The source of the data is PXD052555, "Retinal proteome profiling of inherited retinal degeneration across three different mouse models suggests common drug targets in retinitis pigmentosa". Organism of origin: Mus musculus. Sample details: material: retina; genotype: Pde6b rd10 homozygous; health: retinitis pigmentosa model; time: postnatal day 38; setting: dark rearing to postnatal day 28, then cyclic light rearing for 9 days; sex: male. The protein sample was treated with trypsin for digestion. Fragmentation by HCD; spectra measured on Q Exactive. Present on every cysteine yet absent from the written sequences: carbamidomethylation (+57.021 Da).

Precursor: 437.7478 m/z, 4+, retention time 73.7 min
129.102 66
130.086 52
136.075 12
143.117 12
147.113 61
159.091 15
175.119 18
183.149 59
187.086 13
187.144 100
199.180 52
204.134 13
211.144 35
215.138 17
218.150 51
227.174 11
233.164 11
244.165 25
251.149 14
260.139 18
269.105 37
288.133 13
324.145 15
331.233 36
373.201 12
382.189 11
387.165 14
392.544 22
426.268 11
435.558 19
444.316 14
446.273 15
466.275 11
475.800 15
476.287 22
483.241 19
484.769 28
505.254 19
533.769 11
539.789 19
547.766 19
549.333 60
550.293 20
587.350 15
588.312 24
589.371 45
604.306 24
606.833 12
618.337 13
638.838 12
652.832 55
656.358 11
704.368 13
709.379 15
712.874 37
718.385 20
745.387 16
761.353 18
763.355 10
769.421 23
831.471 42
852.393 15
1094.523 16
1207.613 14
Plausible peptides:
1. PLLNSIRHEDELLAK | probable
PTMs: none
Chemical formula: C77H130N22O24
Monoisotopic mass: 1746.9628 Da
Bond coverage: 8 of 14
Measured neutral mass: 1746.962 Da
Stretches of unproven order: P1-L2, N4-H8, E9-D10
Assignments: 147.113 = y(1), 218.150 = y(2), 331.233 = y(3), 444.316 = y(4), 712.874 = y(12)++, 769.421 = y(13)++, 211.144 = b(2), 466.275 = b(8)++, 588.312 = b(10)++, 392.544 = b(10)+++, 652.832 = b(11)++, 435.558 = b(11)+++, 709.379 = b(12)++, 129.102 = y(1)-H2O, 130.086 = y(1)-NH3, 704.368 = y(12)-NH3++, 183.149 = a(2)